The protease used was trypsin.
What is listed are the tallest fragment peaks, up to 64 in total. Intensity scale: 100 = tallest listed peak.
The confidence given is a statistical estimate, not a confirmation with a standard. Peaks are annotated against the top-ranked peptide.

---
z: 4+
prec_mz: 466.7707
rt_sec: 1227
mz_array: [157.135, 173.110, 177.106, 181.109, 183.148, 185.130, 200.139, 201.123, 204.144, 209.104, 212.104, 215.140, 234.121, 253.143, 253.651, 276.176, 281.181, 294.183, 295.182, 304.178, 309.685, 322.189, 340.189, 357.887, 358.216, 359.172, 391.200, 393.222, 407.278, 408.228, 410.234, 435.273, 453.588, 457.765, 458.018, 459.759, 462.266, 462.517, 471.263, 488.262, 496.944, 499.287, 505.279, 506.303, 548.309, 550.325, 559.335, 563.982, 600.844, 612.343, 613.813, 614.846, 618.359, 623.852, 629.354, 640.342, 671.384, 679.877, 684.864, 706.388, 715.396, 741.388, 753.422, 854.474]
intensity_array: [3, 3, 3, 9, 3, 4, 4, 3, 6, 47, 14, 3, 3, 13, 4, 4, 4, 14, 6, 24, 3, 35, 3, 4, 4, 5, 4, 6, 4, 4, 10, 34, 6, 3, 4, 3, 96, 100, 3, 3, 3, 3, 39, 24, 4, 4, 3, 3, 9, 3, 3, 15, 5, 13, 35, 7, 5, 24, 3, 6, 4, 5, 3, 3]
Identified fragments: 294.183 is y2 +FK, 408.228 is y3 +N, 505.279 is y4 +P, 253.143 is y4++, 618.359 is y5 +I, 309.685 is y5++, 600.844 is y10++, 629.354 is y11++ +G, 679.877 is y12++ +T, 453.588 is y12+++, 715.396 is y13++ +A, 209.104 is b2 +HA, 322.189 is b3 +I, 435.273 is b4 +I, 559.335 is b11++, 623.852 is b12++ +E, 391.200 is y3-NH3, 706.388 is y13-H2O++, 550.325 is b11-H2O++, 614.846 is b12-H2O++, 671.384 is b13-H2O++, 181.109 is a2, 407.278 is a4, 462.266 is precursor-H2O++++, 462.517 is precursor-NH3++++, 157.135 is internal-AI-CO, 185.130 is internal-AI, 212.104 is internal-PN, 340.189 is internal-PIE, 359.172 is internal-PNF
Sequence: HAIIATGSRPIEIPNFK
Assignment confidence: 90%
Theoretical neutral mass: 1863.0367 Da; Precursor mass error: +9.1 ppm; Explained intensity: 77%; Neutral mass: 1863.054 Da